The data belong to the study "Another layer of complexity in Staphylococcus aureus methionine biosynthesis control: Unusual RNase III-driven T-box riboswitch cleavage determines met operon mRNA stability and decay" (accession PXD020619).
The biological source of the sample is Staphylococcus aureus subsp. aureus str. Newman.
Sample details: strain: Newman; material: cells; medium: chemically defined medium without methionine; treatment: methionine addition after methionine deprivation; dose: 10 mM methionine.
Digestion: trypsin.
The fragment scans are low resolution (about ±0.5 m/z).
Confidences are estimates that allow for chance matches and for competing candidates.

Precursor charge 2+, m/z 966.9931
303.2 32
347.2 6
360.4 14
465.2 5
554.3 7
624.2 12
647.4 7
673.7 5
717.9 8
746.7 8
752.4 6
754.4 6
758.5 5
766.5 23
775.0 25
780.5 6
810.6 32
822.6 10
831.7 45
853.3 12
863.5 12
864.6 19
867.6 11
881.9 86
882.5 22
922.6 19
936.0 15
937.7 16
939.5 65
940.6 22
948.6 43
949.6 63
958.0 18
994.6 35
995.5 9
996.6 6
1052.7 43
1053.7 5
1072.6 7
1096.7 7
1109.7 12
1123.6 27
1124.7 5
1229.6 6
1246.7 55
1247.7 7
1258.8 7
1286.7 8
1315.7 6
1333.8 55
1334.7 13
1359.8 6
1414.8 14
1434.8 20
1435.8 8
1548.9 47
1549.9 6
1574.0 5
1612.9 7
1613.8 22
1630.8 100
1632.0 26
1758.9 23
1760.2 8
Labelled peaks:
303.2 y2 +KR
647.4 y5 +QTD
810.6 y6 +Y
939.5 y7 +E
1052.7 y8 +I
1246.7 y9 +H[+57.0215]
624.2 y9(2+)
1333.8 y10 +S
1434.8 y11 +T
717.9 y11(2+)
1548.9 y12 +N
775.0 y12(2+)
831.7 y13(2+) +I
994.6 b9
1123.6 b10 +E
1286.7 b11 +Y
1414.8 b12 +Q
758.5 b13(2+) +T
1630.8 b14 +D
1758.9 b15 +K
922.6 y7-NH3
1229.6 y9-NH3
1315.7 y10-H2O
822.6 y13-H2O(2+)
863.5 b8-H2O
864.6 b8-NH3
1612.9 b14-H2O
1613.8 b14-NH3
1258.8 a11
881.9 y14(2+) or b8
958.0 prec-H2O(2+)
940.6 y7 13C
995.5 b9 13C
1053.7 y8 13C
1124.7 b10 13C
1247.7 y9 13C
1334.7 y10 13C
1435.8 y11 13C
1549.9 y12 13C
1632.0 b14 13C
Potential peptides:
#1 GITINTSH[+57.0215]IEYQTDKR (confidence 0.75)